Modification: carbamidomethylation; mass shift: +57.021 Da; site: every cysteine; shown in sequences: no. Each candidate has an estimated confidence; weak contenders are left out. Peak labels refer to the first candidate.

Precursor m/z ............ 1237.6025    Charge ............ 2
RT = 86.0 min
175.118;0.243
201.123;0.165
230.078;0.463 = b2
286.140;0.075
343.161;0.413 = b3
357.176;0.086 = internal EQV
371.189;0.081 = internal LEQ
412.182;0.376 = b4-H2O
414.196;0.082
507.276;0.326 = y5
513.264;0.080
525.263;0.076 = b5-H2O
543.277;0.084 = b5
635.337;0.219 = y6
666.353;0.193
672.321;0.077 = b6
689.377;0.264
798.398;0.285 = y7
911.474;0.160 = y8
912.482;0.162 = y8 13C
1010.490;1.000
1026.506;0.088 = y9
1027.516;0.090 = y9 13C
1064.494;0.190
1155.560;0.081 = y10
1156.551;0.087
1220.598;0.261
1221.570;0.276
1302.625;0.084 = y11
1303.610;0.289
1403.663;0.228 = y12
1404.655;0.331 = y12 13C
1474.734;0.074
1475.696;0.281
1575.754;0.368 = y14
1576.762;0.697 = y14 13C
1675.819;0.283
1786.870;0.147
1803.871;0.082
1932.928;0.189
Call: NDISLEQVTATFEDLYQGTTTK - 99%
Modifications: none | Formula: C107H168N26O41 | Theoretical neutral mass: 2473.1860 Da | Precursor mass error: +1.8 ppm | Cleavages seen: 13 of 21 | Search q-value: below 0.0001 | Protein match: HAD family hydrolase (PTTT1_LOCUS26798, A0A8J9TE92) | Taxon: Phaeodactylum tricornutum | Neutral mass: 2473.190 Da | Residues whose order the peaks leave open: N1-D2, S4-L5, Q7-V8, T9-A10, G18-K22

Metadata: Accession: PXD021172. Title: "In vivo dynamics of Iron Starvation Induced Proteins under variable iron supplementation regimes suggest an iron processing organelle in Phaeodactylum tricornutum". Organism(s): Phaeodactylum tricornutum. The protease here was trypsin. Source instrument: Q Exactive Plus.